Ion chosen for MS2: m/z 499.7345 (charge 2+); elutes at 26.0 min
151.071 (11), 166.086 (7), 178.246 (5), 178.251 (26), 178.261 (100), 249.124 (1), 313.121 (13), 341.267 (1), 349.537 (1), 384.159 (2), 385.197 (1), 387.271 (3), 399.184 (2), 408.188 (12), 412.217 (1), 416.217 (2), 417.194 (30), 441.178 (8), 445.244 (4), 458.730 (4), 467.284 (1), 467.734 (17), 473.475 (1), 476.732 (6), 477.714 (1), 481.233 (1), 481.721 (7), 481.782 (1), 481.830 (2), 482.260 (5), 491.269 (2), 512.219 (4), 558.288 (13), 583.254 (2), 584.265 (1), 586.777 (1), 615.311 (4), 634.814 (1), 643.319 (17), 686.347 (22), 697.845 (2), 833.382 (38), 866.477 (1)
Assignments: y1 +F (166.09), y2 +M[+15.9949] (313.12), y3 +A (384.16), y4 +G (441.18), y5 +A (512.22), y6 +A (583.25), b4 (416.22), b6 +AA (558.29), b7 +G (615.31), b8 +A (686.35), b9 +M[+15.9949] (833.38), b9 2+ (417.19), y2-CH4SO (249.12), b4-NH3 (399.18), b9-H2O 2+ (408.19), p-CH4SO 2+ (467.73)
Top hit: KGTEAAGAM[+15.9949]F
Match probability: 99%
Mods: oxidation on M9; Bonds covered: 6 of 9; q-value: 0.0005; Taxon: Homo sapiens; Neutral mass: 997.454 Da; Order taken from the database: K1-E4

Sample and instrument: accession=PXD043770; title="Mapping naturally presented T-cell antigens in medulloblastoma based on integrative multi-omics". The sample under study is from Homo sapiens. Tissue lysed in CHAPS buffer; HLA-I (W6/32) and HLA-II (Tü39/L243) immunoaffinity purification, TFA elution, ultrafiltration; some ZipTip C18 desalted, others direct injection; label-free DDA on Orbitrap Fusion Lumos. Conditions of this sample: material: brain tumor tissue; clinical group: medulloblastoma; extract: HLA class I immunoprecipitation (W6/32). The analysis was done without digesting the sample with a protease. Run on Orbitrap Fusion Lumos, fragmented with CID.